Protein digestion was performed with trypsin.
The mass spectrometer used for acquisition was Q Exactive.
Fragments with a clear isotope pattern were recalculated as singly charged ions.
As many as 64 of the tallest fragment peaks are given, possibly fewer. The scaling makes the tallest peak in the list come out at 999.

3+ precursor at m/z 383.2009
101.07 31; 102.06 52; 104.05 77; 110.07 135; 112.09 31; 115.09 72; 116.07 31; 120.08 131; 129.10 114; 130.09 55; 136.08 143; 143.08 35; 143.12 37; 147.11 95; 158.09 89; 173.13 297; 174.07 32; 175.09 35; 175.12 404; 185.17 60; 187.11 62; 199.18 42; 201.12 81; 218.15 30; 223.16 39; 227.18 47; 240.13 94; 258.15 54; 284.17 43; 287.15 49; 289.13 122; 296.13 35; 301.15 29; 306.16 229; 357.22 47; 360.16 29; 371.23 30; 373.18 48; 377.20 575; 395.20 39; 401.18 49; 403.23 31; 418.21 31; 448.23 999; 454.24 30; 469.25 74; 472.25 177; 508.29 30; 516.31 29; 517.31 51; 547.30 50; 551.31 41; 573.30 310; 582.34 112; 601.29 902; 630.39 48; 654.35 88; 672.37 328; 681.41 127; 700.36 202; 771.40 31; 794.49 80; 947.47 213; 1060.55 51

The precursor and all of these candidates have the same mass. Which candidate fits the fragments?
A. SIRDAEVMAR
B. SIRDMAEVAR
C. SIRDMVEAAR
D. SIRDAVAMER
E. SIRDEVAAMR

E: SIRDEVAAMR. Counting the matched b and y ions gives 8 for A, 6 for B, 6 for C, 6 for D and 13 for E.

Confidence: confident, 99%
Fragment ions: imm. E at 102.06, imm. M at 104.05, imm. R-NH3 at 112.09, int AA-CO at 115.09, int AA at 143.08, y1-NH3 at 158.09, a2 at 173.13, y1 at 175.12, b2 at 201.12, y2-NH3 at 289.13, b5(2+) at 301.15, y2 at 306.16, y3 at 377.20, int RDE at 401.18, y4 at 448.23, b4-H2O at 454.24, b4 at 472.25, y5 at 547.30, a5 at 573.30, b5 at 601.29, a6 at 672.37, b6 at 700.36, b7 at 771.40, y8 at 947.47, y9 at 1060.55